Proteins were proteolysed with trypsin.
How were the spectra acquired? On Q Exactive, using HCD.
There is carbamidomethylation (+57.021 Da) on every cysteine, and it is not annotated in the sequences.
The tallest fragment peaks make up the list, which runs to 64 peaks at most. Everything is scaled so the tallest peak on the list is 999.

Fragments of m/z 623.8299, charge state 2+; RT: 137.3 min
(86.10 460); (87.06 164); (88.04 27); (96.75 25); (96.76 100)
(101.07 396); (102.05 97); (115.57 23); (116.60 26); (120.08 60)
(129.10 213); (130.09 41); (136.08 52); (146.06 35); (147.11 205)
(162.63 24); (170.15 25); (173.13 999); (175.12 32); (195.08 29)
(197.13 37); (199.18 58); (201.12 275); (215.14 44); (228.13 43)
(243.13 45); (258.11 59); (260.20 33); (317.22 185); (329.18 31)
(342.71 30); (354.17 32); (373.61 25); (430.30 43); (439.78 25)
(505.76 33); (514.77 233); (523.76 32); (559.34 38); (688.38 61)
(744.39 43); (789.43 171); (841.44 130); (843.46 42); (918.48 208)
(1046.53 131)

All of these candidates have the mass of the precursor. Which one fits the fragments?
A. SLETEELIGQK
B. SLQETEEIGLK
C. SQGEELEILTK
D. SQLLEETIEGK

Answer: B

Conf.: almost certain, 99%
Fragment ions: 86.10 = L/I immonium, 101.07 = Q immonium, 102.05 = E immonium, 129.10 = y1-H2O, 130.09 = y1-NH3, 147.11 = y1, 173.13 = a2, 201.12 = b2, 215.14 = int EI-CO, 243.13 = int EI, 258.11 = int QE, 260.20 = y2, 317.22 = y3, 329.18 = b3, 430.30 = y4, 514.77 = y9-H2O(2+), 523.76 = y9(2+), 559.34 = y5, 688.38 = y6, 789.43 = y7, 918.48 = y8, 1046.53 = y9